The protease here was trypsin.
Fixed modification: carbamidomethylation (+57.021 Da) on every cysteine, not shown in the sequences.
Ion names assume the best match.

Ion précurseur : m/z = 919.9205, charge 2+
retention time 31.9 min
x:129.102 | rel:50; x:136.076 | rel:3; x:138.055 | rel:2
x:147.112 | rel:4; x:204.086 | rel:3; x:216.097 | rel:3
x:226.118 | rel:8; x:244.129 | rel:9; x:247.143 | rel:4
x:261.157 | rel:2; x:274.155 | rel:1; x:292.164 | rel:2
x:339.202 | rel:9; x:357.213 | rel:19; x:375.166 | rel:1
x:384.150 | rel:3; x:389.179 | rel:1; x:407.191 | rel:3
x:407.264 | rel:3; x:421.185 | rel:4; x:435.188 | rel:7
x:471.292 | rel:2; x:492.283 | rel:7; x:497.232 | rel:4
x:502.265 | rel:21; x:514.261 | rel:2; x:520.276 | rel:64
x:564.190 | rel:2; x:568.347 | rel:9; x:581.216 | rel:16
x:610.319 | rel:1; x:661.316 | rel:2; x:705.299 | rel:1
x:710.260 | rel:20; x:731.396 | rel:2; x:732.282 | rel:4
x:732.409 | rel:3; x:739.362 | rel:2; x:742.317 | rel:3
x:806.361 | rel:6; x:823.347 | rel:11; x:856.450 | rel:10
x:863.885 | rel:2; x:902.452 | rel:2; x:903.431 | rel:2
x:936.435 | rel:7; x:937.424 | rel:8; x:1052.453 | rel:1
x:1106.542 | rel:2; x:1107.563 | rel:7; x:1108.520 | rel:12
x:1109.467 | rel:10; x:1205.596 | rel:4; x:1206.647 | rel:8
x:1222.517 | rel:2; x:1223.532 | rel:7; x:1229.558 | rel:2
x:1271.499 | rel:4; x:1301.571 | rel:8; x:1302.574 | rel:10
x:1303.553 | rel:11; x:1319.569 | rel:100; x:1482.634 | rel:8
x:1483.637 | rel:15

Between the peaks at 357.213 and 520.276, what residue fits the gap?
Observed difference: 163.063. Matching residue: tyrosine (Y). Residue mass: 163.063.

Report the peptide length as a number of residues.
15 residues in total.

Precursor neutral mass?
The calculation (m/z − 1.00728) × 2 returns 1837.826 Da.

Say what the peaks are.
m/z 147.11: y1 +K
m/z 261.16: y2 +N
m/z 421.19: y3 +C
m/z 581.22: y4 +C
m/z 710.26: y5 +E
m/z 823.35: y6 +I
m/z 936.44: y7 +L
m/z 1222.52: y10 +NGD
m/z 1319.57: y11 +P
m/z 1482.63: y12 +Y
m/z 357.21: b3 +LDK
m/z 520.28: b4 +Y
m/z 129.10: y1-H2O
m/z 244.13: y2-NH3
m/z 564.19: y4-NH3
m/z 1301.57: y11-H2O
m/z 339.20: b3-H2O
m/z 502.27: b4-H2O
m/z 492.28: a4
m/z 292.16: internal KY
m/z 375.17: internal YPN
m/z 384.15: internal PNGD
m/z 407.19: internal DKY
m/z 497.23: internal PNGDL
m/z 610.32: internal PNGDLI
m/z 136.08: Imm-Y
m/z 1302.57: y11-H2O 13C

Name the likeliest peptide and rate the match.
LDKYPNGDLIECCNK
Confidence in the match: secure